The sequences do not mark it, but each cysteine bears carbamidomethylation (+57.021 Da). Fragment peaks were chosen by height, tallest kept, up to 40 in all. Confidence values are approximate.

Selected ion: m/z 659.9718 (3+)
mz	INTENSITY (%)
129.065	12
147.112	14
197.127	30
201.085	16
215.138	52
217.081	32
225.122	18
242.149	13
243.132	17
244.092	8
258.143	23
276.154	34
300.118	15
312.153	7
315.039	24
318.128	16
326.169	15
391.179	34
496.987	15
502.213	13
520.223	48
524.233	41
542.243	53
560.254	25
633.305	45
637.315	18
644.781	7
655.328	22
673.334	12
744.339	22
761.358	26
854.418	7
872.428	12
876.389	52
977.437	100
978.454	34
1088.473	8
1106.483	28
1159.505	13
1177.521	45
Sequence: ELTDTLQAETDQLEDEK
Certainty: 99%
Alternative assignments: none
Modified residues: none
Chemical formula: C81H132N20O37
Precursor error: -6.4 ppm
Intensity explained: 82%
Cleavages seen: 13 of 16
Protein match: Protein c-Fos (FOS, P01100)
Organism: Homo sapiens
Ions assigned: 147.112 = y1, 201.085 = int. AE, 215.138 = a2, 217.081 = int. TD, 225.122 = b2-18, 242.149 = int. LQ, 243.132 = b2, 244.092 = int. DQ, 258.143 = y2-18, 276.154 = y2, 300.118 = int. TDT-18, 318.128 = int. TDT, 326.169 = b3-18, 391.179 = y3, 502.213 = y4-18, 520.223 = y4, 542.243 = b5-18, 560.254 = b5, 633.305 = y5, 644.781 = y11-17^2, 655.328 = b6-18, 673.334 = b6, 744.339 = y6-17, 761.358 = y6, 854.418 = b8-18, 872.428 = b8, 876.389 = y7, 977.437 = y8, 1088.473 = y9-18, 1106.483 = y9, 1159.505 = y10-18, 1177.521 = y10

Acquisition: Sample source (organism): Homo sapiens. The proteins were cleaved with trypsin. Peptide fragmentation: HCD.